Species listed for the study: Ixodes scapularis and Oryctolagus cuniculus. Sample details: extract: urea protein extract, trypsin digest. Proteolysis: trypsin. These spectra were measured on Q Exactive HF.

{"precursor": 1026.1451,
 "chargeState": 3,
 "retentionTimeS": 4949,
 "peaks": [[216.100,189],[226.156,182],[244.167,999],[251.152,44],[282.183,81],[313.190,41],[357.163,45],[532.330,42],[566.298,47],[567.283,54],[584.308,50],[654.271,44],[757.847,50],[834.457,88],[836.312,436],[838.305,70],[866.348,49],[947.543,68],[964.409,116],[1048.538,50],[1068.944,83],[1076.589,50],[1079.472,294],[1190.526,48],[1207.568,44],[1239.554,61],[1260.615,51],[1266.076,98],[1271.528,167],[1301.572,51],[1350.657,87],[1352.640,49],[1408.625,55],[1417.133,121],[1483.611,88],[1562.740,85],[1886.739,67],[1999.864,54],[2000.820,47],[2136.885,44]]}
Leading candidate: NTSPLAIHIEC(cam)NPDGSYKPMQC(cam)FGDPK
Confidence: 90%
Formula: C132H202N36O43S3
Theoretical neutral mass: 3075.3889 Da
Precursor error: +8.0 ppm
Cleavages seen: 11 of 26
Residues whose order the peaks leave open: N1-T2, S3-A6, C11-N12, P13-D14, G15-Y17, P19-D25, P26-K27
Peak assignments:
b2: 216.100
y2-H2O: 226.156
y2: 244.167
internal IH: 251.152
internal PLA: 282.183
internal PMQ: 357.163
internal PLAIH: 532.330
b6-H2O: 566.298
b6-NH3: 567.283
b6: 584.308
y13²⁺: 757.847
b8: 834.457
b9: 947.543
y8-H2O: 964.409
b10: 1076.589
y9: 1079.472
y20²⁺: 1190.526
y10: 1207.568
b12: 1350.657
b25-NH3²⁺: 1408.625
b25²⁺: 1417.133
b14: 1562.740